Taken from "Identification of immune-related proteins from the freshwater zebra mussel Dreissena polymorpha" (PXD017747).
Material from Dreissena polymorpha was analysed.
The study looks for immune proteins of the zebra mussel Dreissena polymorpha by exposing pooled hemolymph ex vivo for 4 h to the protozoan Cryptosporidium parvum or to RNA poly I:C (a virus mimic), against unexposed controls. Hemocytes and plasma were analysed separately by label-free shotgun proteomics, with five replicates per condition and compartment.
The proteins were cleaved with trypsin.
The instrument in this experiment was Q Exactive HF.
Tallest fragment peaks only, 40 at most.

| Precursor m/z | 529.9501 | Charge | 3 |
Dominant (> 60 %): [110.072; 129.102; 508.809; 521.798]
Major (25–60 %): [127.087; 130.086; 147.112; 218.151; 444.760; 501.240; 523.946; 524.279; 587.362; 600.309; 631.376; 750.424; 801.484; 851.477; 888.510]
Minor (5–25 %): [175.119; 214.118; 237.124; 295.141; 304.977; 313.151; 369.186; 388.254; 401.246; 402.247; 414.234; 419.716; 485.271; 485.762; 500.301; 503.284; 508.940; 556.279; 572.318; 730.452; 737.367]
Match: ERNTVHTYK[Carbamidomethyl]NLR [90%]
Share of listed intensity explained: 39%
Bonds covered: 7 of 11
From protein: Vitellogenin domain-containing protein (DPMN_192633, A0A9D4BFA6)
Peak labels: 110.072: imm. H; 175.119: y1+; 369.186: b6++; 402.247: y3+; 419.716: b7++; 485.762: y7-H2O++; 501.240: b4+; 523.946: precursor-H2O+++; 524.279: precursor-NH3+++; 572.318: a5+; 587.362: y4+; 600.309: b5+; 737.367: b6+; 750.424: y5+; 851.477: y6+